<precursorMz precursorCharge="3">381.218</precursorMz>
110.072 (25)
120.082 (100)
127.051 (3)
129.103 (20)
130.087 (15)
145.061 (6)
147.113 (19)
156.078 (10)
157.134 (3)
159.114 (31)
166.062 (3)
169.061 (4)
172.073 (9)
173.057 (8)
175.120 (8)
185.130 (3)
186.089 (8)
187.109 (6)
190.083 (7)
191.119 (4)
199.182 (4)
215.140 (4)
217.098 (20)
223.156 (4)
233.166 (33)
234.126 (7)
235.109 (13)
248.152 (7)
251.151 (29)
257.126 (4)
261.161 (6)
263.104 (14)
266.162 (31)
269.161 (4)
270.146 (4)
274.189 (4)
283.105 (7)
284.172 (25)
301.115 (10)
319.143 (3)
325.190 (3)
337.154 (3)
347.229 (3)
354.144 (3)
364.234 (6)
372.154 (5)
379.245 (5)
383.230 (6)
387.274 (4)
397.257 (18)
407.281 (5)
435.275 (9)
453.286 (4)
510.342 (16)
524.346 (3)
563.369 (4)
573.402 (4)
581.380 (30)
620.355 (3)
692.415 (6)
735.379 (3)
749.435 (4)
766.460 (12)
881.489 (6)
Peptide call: LFDGQALLHK (0.99)
Modifications: none
Monoisotopic mass: 1140.6291 Da
Backbone bonds with an ion: 7 of 9
Stretches of unproven order: L1-F2, G4-Q5
Fragment annotation:
110.072 (25) = imm(H)
120.082 (100) = imm(F)
127.051 (3) = ?
129.103 (20) = y(1)-H2O
130.087 (15) = y(1)-NH3
145.061 (6) = internal DG-CO
147.113 (19) = y(1)
156.078 (10) = ?
157.134 (3) = internal AL-CO
159.114 (31) = ?
166.062 (3) = ?
169.061 (4) = ?
172.073 (9) = ?
173.057 (8) = internal DG
175.120 (8) = ?
185.130 (3) = internal AL
186.089 (8) = internal GQ
187.109 (6) = ?
190.083 (7) = ?
191.119 (4) = ?
199.182 (4) = ?
215.140 (4) = ?
217.098 (20) = ?
223.156 (4) = internal LH-CO
233.166 (33) = a(2)
234.126 (7) = ?
235.109 (13) = internal FD-CO
248.152 (7) = ?
251.151 (29) = internal LH
257.126 (4) = internal GQA
261.161 (6) = b(2)
263.104 (14) = internal FD
266.162 (31) = y(2)-H2O
269.161 (4) = ?
270.146 (4) = ?
274.189 (4) = ?
283.105 (7) = ?
284.172 (25) = y(2)
301.115 (10) = internal DGQ
319.143 (3) = ?
325.190 (3) = ?
337.154 (3) = ?
347.229 (3) = ?
354.144 (3) = ?
364.234 (6) = internal LLH
372.154 (5) = internal DGQA
379.245 (5) = y(3)-H2O
383.230 (6) = ?
387.274 (4) = ?
397.257 (18) = y(3)
407.281 (5) = ?
435.275 (9) = internal ALLH
453.286 (4) = ?
510.342 (16) = y(4)
524.346 (3) = ?
563.369 (4) = ?
573.402 (4) = ?
581.380 (30) = y(5)
620.355 (3) = ?
692.415 (6) = y(6)-NH3
735.379 (3) = ?
749.435 (4) = y(7)-NH3
766.460 (12) = y(7)
881.489 (6) = y(8)

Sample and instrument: Source species: Homo sapiens. For these spectra the fragmentation method was HCD.